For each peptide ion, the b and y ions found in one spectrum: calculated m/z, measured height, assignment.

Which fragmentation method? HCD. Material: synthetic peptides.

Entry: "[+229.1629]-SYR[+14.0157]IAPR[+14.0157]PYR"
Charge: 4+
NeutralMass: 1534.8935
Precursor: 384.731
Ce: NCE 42
mz: [175.119, 218.121, 303.180, 317.202, 325.695, 338.182, 351.706, 352.886, 382.237, 387.224, 407.240, 417.755, 435.235, 443.767, 466.282, 480.266, 605.352, 650.382, 702.405, 773.442]
intensity: [759, 50, 160, 649, 999, 390, 230, 40, 230, 390, 50, 290, 819, 340, 30, 310, 70, 50, 20, 20]
label: ["y1", "y3(2+)", "y4(2+)", "b1", "b3(2+)", "y2", "y5(2+)", "y8(3+)", "b4(2+)", "y6(2+)", "y9(3+)", "b5(2+)", "y3", "y7(2+)", "b6(2+)", "b2", "y4", "b3", "y5", "y6"]

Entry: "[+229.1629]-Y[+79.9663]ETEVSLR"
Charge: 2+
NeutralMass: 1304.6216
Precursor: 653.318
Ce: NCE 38
mz: [175.119, 288.203, 375.235, 473.200, 474.303, 602.242, 603.346, 703.290, 704.394, 832.333, 931.401, 1018.433, 1131.517]
intensity: [999, 120, 170, 130, 250, 110, 50, 110, 110, 420, 180, 70, 90]
label: ["y1", "y2", "y3", "b1", "y4", "b2", "y5", "b3", "y6", "b4", "b5", "b6", "b7"]

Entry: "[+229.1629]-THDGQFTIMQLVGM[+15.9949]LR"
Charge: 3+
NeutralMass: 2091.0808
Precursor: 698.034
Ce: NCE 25
mz: [175.119, 288.203, 384.696, 416.739, 435.238, 458.230, 468.277, 482.259, 492.260, 508.754, 565.296, 583.304, 591.328, 630.816, 640.325, 694.845, 704.412, 751.387, 768.384, 800.921, 829.432, 832.471, 902.950, 915.452, 963.511, 1016.500, 1076.595, 1129.584, 1177.643, 1260.624]
intensity: [88, 59, 353, 29, 88, 382, 59, 88, 588, 735, 646, 59, 705, 411, 59, 999, 529, 470, 118, 118, 59, 588, 29, 118, 676, 88, 206, 176, 118, 88]
label: ["y1", "y2", "b5(2+)", "y7(2+)", "y3", "b6(2+)", "b2", "y8(2+)", "y4", "b7(2+)", "b8(2+)", "b3", "y5", "b9(2+)", "b4", "b10(2+)", "y6", "b11(2+)", "b5", "b12(2+)", "b13(2+)", "y7", "b14(2+)", "b6", "y8", "b7", "y9", "b8", "y10", "b9"]

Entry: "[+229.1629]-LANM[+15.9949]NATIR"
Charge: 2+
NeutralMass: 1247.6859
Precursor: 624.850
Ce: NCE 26
mz: [175.119, 288.203, 343.254, 414.291, 528.334, 789.413, 835.409, 860.450, 906.446, 961.497, 1074.582]
intensity: [999, 100, 609, 250, 110, 150, 240, 230, 669, 340, 430]
label: ["y1", "y2", "b1", "b2", "b3", "b5", "y7", "b6", "y8", "b7", "b8"]

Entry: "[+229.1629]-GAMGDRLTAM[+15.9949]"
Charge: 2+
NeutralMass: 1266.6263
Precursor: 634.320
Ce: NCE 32
mz: [166.053, 237.090, 287.192, 338.138, 358.229, 409.213, 451.222, 465.755, 489.269, 516.279, 546.291, 551.797, 607.323, 661.318, 779.372, 817.419, 910.412, 930.503, 981.449, 1102.588]
intensity: [360, 220, 140, 90, 200, 589, 30, 130, 290, 340, 100, 939, 360, 999, 70, 110, 90, 30, 60, 50]
label: ["y1", "y2", "b1", "y3", "b2", "b6(2+)", "y4", "b7(2+)", "b3", "b8(2+)", "b4", "b9(2+)", "y5", "b5", "y7", "b6", "y8", "b7", "y9", "b9"]